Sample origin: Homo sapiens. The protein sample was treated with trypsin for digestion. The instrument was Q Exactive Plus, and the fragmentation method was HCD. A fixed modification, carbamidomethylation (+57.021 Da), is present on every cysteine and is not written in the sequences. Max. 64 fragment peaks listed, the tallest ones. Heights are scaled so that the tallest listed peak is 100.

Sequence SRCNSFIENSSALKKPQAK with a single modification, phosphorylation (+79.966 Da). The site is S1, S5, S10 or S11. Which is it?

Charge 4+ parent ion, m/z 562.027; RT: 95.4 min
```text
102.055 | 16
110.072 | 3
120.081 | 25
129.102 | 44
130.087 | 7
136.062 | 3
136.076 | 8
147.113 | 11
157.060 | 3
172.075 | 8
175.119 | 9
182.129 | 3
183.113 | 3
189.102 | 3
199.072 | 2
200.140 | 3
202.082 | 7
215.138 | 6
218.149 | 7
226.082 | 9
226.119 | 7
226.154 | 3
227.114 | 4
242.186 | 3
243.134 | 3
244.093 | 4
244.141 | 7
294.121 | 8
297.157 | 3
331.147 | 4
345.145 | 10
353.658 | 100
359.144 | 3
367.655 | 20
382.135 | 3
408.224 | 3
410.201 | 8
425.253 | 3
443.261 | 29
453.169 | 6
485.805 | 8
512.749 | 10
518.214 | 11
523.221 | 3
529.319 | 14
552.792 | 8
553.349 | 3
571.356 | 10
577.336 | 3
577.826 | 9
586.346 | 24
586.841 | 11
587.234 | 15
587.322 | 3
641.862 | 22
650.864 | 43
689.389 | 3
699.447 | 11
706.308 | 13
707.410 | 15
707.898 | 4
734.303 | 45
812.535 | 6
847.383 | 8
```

The fragment evidence, b2 at 244.141 and b4 at 518.214, agrees with S5 but not with S1. Agreement with y11^2 at 586.346, y12^2 at 650.864 and y13^2 at 707.410 is found for S5 but not for S10. There is a fit between y11^2 at 586.346, y12^2 at 650.864 and y13^2 at 707.410 and S5, and none between y11^2 at 586.346, y12^2 at 650.864 and y13^2 at 707.410 and S11. SRCNS(ph)FIENSSALKKPQAK, with S5 as the site.

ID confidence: 0.99
Labelled peaks:
102.055,immonium E
120.081,immonium F
129.102,y1-H2O
130.087,y1-NH3
147.113,y1
200.140,y2-H2O
202.082,int. NS
215.138,int. IE-CO
218.149,y2
226.082,int. EN-H2O
226.119,int. PQ
226.154,int. KP
227.114,b2-NH3
242.186,int. LK
243.134,int. IE
244.093,int. EN
244.141,b2
294.121,b5-H3PO4^2
297.157,int. PQA
367.655,b6-H3PO4^2
425.253,y4-H2O
443.261,y4
485.805,y9^2
518.214,b4
529.319,y10^2
571.356,y5
577.336,y11-H2O^2
577.826,y11-NH3^2
586.346,y11^2
587.234,b5-H3PO4
641.862,y12-H2O^2
650.864,y12^2
699.447,y6
707.410,y13^2
734.303,b6-H3PO4
812.535,y7
847.383,b7-H3PO4